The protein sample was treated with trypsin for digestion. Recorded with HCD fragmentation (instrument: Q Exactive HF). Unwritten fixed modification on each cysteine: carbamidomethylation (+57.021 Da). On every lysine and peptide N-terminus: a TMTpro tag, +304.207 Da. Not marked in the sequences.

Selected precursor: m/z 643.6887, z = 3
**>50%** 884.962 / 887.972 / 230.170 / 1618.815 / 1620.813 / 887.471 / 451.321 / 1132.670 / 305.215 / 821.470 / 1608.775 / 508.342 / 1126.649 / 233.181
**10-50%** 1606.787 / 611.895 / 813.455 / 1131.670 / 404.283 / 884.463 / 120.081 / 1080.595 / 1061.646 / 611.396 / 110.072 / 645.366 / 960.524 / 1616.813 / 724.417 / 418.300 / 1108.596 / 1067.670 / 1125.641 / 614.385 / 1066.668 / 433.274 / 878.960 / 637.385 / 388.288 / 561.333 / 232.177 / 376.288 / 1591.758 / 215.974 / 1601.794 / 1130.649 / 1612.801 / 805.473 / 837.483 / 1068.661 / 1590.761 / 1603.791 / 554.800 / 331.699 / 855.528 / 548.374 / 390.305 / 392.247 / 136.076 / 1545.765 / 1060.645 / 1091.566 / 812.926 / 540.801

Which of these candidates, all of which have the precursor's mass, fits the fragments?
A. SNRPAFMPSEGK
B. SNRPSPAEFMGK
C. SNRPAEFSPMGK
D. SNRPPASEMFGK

Option A: SNRPAFMPSEGK. Matched fragment ions of the b and y series: 9 for A, 4 for B, 4 for C and 4 for D.

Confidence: 99%
Labelled peaks:
120.081,imm F
305.215,whole tag
331.699,b3++
392.247,b1
451.321,y1
508.342,y2
554.800,b7++
637.385,y3
645.366,b3-NH3
724.417,y4
813.455,b5-NH3
821.470,y5
960.524,b6-NH3
1080.595,a7
1091.566,b7-NH3
1108.596,b7